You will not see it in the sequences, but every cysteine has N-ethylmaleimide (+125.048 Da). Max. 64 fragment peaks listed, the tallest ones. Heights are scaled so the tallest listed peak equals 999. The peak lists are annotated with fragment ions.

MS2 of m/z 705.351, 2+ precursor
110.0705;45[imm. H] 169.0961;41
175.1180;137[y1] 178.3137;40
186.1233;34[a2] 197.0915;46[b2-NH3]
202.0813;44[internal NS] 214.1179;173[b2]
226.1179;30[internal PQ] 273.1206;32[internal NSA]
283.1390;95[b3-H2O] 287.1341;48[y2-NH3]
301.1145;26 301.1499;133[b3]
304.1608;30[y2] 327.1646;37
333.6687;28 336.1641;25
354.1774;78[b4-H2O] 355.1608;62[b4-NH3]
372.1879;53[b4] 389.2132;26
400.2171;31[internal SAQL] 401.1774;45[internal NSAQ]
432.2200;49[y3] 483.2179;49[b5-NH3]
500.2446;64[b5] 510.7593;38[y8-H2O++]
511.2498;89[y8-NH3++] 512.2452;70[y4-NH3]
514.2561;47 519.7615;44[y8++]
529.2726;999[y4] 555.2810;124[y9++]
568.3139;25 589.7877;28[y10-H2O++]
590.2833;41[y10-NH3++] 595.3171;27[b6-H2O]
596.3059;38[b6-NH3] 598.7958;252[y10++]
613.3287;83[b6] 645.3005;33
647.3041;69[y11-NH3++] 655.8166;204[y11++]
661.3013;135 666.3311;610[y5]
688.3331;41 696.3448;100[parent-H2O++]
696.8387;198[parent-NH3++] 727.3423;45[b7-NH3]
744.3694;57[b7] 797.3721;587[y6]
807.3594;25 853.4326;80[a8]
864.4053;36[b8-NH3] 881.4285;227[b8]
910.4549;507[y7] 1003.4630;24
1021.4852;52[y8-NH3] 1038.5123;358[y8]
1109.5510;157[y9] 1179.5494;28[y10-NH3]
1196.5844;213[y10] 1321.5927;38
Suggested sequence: VNSAQLMHPQER
Reliability: high
Lower-ranked matches: n/a
Theoretical neutral mass: 1408.6881 Da; Share of listed intensity explained: 92%; Cleavages seen: 11 of 11; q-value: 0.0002; Neutral mass: 1408.687 Da; Order not fixed by the main ion series: none

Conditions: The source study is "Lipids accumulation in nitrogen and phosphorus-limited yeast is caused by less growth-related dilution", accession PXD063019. Organisms in this study: Yarrowia lipolytica and Rhodotorula toruloides. Sample details: strain: IFO0880; material: cells; method: label-free data-dependent acquisition, Orbitrap Fusion Lumos. Protein cleavage by trypsin. Fragmentation was carried out by HCD.